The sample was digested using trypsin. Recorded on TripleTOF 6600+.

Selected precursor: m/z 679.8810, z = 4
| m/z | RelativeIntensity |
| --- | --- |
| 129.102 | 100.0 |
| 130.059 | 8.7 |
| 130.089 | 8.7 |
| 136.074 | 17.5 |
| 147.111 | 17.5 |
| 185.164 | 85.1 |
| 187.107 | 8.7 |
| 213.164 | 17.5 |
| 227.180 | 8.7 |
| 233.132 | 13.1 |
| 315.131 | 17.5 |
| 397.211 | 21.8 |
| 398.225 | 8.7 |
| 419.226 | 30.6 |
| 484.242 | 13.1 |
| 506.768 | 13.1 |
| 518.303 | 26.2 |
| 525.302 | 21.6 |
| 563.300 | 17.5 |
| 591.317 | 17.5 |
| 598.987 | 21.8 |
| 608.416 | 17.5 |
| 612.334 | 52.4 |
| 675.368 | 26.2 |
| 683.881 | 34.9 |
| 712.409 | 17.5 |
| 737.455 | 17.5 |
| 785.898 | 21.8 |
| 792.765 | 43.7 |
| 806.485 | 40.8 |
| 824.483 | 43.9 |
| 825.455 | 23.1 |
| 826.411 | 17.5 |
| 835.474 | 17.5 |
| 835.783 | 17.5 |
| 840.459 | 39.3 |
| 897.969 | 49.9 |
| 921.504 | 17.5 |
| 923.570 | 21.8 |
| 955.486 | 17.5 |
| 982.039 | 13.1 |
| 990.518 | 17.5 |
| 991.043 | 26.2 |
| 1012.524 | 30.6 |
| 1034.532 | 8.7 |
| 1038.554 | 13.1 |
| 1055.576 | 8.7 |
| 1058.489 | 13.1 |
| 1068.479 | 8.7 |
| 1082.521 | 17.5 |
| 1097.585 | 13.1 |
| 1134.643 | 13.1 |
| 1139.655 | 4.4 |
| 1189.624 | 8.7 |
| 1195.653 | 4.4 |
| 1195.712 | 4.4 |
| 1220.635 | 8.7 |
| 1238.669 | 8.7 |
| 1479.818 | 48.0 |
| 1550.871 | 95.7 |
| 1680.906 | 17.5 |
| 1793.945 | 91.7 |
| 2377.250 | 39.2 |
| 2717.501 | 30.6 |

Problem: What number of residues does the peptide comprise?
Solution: Length: 25 residues.

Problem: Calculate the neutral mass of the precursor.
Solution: The calculation (m/z − 1.00728) × 4 returns 2715.495 Da.

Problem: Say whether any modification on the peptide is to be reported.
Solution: No.

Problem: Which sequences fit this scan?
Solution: VIKPGLESVNEALQLLHDNKVSGQK
Match confidence: secure, 99%

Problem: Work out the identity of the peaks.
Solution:
129.102 → y1-18
1550.871 → y14
1793.945 → y16
185.164 → a2
1479.818 → y13
824.483 → b8
792.765 → y22(3+)
806.485 → b8-18
840.459 → y15(2+)
683.881 → y12(2+)
419.226 → y4
1012.524 → y9
518.303 → y5
675.368 → prec-18(4+)
397.211 → int(PGLE)
923.570 → b9
147.111 → y1
213.164 → b2
315.131 → int(NEA)
563.300 → y10(2+)
608.416 → b6
737.455 → b7
990.518 → y18(2+)
484.242 → int(PGLES)
506.768 → y9(2+)
187.107 → int(SV)
1220.635 → b12-17
1238.669 → y11

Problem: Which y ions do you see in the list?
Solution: y1, y4, y5, y9, y10, y11, y12, y13, y14, y15, y16, y18 and y22.

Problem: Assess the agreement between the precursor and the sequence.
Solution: +1.1 ppm, based on a calculated m/z of 679.8803.

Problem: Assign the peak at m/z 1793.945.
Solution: The m/z 1793.945 peak is y16, meaning the last 16 residues (NEALQLLHDNKVSGQK), charge 1+.

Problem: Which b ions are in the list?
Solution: b2, b6, b7, b8 and b9.